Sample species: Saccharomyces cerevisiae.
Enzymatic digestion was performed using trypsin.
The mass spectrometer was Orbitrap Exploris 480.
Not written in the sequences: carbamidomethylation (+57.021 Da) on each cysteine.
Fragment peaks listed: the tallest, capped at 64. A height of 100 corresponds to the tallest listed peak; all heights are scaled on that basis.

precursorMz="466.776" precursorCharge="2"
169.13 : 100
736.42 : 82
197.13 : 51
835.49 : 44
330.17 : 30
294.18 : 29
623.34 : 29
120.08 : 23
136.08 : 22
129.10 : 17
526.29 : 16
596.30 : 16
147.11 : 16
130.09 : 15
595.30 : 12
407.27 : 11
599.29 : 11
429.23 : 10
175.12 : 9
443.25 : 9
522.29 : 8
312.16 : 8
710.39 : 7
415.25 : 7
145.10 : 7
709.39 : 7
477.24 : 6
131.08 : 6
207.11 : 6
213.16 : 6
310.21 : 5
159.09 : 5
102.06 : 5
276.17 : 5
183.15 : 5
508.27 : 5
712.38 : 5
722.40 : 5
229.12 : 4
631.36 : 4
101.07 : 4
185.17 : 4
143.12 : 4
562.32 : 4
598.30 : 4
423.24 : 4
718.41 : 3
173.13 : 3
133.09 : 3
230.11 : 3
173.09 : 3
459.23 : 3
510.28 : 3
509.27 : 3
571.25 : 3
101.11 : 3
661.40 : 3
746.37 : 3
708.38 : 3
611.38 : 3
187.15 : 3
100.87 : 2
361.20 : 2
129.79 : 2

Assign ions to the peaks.
* 147.11 = y1 +K
* 294.18 = y2 +F
* 407.27 = y3 +L
* 522.29 = y4 +D
* 623.34 = y5 +T
* 736.42 = y6 +I
* 835.49 = y7 +V
* 197.13 = b2 +PV
* 310.21 = b3 +I
* 526.29 = b5 +TD
* 129.10 = y1-H2O
* 130.09 = y1-NH3
* 276.17 = y2-H2O
* 718.41 = y6-H2O
* 169.13 = a2
* 185.17 = internal VI-CO
* 213.16 = internal VI
* 229.12 = internal DL
* 312.16 = internal ITD-H2O
* 330.17 = internal ITD
* 429.23 = internal VITD
* 443.25 = internal ITDL
* 477.24 = internal TDLF
* 101.11 = imm. K
* 120.08 = imm. F

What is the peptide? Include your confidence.
PVITDLFK
P(correct): 99%
Other contenders: none in contention